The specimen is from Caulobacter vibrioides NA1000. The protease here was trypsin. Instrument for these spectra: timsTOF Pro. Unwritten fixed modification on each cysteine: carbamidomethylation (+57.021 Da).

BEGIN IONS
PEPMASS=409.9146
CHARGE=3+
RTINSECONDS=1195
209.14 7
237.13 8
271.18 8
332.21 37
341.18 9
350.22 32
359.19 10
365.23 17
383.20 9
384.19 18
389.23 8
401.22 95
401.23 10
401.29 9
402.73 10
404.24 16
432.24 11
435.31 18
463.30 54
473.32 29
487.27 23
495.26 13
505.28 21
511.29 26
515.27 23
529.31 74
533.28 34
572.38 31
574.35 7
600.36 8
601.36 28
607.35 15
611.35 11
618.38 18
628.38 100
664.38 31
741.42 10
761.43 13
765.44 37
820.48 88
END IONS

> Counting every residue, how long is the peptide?
10 residues in total.

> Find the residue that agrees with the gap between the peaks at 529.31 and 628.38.
The interval measures 99.07 and matches valine (V), residue mass 99.07.

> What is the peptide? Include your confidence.
1. HVLLHVKPER | 99%

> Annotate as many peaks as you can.
mz,ion
209.14,a2
237.13,b2
332.21,b3-H2O
350.22,b3
365.23,internal-HVK
383.20,y3-H2O
384.19,y3-NH3
401.22,y3
435.31,a4
463.30,b4
529.31,y4
600.36,b5
611.35,y5-NH3
628.38,y5
765.44,y6

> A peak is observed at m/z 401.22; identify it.
m/z 401.22, ion y3, the last 3 residues (PER), charge 1+.

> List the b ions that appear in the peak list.
b2, b3, b4 and b5.

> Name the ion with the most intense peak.
Peak m/z 628.38 -> y5: the last 5 residues (VKPER), charge 1+.

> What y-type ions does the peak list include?
y3, y4, y5 and y6.